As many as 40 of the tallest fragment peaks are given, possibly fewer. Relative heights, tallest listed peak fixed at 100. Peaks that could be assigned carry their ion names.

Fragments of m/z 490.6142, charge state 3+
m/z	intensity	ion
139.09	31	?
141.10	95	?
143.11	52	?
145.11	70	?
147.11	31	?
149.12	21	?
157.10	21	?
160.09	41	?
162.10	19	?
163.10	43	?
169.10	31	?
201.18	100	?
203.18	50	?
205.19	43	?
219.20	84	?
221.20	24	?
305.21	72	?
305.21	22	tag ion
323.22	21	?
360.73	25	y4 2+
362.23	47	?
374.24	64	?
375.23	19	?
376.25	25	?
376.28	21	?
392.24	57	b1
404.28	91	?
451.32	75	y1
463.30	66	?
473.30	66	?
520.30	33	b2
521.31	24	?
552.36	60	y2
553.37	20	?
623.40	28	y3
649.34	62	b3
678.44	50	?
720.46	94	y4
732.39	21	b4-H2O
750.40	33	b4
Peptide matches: {"[+304.2054]-SQETPATK[+304.2054]": "90%"}
Mods: an iTRAQ 8-plex tag on the N-terminus and an iTRAQ 8-plex tag on K8 | Molecular formula: C49[13C]14H108N16[15N]2O21 | Precursor mass error: -9.5 ppm | Explained intensity: 28% | Bond coverage: 7 of 7 | Protein: U1 small nuclear ribonucleoprotein A (SNRPA, P09012) | Organism: Homo sapiens

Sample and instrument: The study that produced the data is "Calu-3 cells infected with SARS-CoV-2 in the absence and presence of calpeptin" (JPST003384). Derived from Homo sapiens. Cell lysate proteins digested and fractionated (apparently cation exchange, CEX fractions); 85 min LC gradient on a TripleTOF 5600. Conditions of this sample: strain: Calu-3; material: cells. Protease: trypsin. Run on TripleTOF 5600.